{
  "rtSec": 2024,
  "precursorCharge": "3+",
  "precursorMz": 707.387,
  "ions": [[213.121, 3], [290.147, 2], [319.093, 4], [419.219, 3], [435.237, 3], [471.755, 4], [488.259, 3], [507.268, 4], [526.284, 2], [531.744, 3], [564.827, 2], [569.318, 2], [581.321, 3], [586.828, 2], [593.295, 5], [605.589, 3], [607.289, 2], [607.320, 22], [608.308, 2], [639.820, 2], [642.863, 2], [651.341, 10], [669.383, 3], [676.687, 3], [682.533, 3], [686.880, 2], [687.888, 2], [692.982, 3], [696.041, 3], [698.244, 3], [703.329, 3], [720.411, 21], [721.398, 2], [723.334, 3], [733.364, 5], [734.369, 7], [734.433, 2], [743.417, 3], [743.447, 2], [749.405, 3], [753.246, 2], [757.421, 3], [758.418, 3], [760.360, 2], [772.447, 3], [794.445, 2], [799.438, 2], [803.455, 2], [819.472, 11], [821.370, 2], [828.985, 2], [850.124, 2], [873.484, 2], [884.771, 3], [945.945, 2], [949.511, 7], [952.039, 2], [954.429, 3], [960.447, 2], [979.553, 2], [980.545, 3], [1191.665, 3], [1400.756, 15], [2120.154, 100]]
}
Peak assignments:
- y3 +PYR, 435.237
- y5 +TA, 607.320
- y6 +I, 720.411
- y7 +V, 819.472
- y13^2, 772.447
- y14^2 +L, 828.985
- b6, 733.364
- b10^2, 586.828
- b11^2 +E, 651.341
- b12 +V, 1400.756
- b13^2 +I, 757.421
- y4-H2O, 488.259
- b14-NH3^2, 799.438
- parent, 2120.154
Ranking:
  YGDQLRPLKTEVITAPYR	90%
PTMs: none | Chemical formula: C96H154N26O28 | Theoretical neutral mass: 2119.1426 Da | Explained intensity: 59% | Bond coverage: 8 of 17 | Organism: Caulobacter vibrioides | Observed mass: 2119.139 Da | Order taken from the database: Y1-Q4, P7-T10, T14-A15, P16-R18

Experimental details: Origin (species): Caulobacter vibrioides NA1000. Recorded for this sample: strain: NA1000; material: whole cells. Digestion of the proteins employed trypsin. Spectrometer: timsTOF Pro.